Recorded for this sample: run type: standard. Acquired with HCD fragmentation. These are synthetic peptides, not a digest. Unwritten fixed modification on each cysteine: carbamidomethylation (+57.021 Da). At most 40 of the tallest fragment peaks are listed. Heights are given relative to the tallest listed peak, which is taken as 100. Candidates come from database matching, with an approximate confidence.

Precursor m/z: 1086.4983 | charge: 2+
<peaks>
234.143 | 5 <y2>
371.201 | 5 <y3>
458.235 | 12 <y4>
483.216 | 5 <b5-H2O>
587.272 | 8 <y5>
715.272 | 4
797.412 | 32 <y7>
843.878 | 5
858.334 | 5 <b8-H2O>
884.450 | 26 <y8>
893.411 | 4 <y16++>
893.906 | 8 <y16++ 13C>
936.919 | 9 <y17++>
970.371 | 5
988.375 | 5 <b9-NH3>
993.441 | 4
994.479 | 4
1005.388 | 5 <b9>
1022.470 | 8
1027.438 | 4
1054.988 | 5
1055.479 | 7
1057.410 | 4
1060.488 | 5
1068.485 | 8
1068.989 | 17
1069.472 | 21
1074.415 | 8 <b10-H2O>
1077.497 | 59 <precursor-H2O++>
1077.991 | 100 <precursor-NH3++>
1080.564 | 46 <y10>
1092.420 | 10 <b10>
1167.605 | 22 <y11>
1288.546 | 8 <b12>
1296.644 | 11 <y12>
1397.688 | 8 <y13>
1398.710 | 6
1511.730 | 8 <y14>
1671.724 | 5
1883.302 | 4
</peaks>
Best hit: EGLSNCNTESPVSPLESHSK - firm, 99%
Chemical formula: C88H142N26O36S | Precursor error: +0.9 ppm | Bond coverage: 13 of 19 | Precursor neutral mass: 2170.982 Da